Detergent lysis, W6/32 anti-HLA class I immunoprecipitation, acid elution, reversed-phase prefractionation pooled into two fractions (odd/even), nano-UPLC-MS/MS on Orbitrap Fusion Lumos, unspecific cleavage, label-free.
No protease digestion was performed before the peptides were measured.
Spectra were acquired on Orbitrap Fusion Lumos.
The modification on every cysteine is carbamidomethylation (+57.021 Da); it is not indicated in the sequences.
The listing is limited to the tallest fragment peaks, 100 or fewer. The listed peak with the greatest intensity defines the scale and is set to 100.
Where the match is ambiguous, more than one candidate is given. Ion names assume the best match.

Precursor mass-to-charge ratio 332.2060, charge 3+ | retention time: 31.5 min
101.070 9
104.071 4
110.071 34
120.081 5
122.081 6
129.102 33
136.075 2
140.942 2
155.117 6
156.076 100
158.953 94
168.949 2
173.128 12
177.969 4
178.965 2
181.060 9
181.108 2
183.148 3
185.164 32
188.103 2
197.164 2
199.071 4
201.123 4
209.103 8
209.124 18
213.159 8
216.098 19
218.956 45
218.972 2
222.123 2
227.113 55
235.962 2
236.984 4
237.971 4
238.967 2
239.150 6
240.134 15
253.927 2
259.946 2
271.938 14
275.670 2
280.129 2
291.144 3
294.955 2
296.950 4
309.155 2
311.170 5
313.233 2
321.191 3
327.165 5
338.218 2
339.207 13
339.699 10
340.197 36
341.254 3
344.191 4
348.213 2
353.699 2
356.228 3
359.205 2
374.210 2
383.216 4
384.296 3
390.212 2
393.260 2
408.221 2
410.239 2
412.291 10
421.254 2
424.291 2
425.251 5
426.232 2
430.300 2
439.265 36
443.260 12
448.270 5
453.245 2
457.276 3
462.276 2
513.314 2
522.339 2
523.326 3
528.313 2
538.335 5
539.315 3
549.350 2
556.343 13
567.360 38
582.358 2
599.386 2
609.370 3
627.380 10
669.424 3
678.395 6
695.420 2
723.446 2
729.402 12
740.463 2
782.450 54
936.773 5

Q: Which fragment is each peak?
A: y1 156.076, y2 227.113, y3 340.197, y4 439.265, y5 567.360, y6 695.420, y6²⁺ 348.213, y7 782.450, y8²⁺ 448.270, b2 213.159, b5 556.343, y2-H2O 209.103, y4-H2O 421.254, y5-NH3²⁺ 275.670, y6-NH3 678.395, y6-NH3²⁺ 339.699, y7-NH3²⁺ 383.216, b4-H2O 410.239, b5-H2O 538.335, b5-NH3 539.315, a2 185.164, int(LS-CO) 173.128, int(SQ-CO) 188.103, int(LS) 201.123, int(SQ) 216.098, int(KVI) 341.254, int(SQK) 344.191, int(QKV) 356.228, int(KVIA) 412.291, int(SQKV) 443.260, int(LSQK) 457.276, imm. Q 101.070, imm. H 110.071

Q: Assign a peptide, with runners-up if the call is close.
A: VLSQKVIAH - very strong

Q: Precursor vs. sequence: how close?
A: The calculated value is m/z 332.2063, and the resulting error is -0.9 ppm.

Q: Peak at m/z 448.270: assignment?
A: That's y8²⁺ at m/z 448.270, in other words the last 8 residues (LSQKVIAH), charge 2+.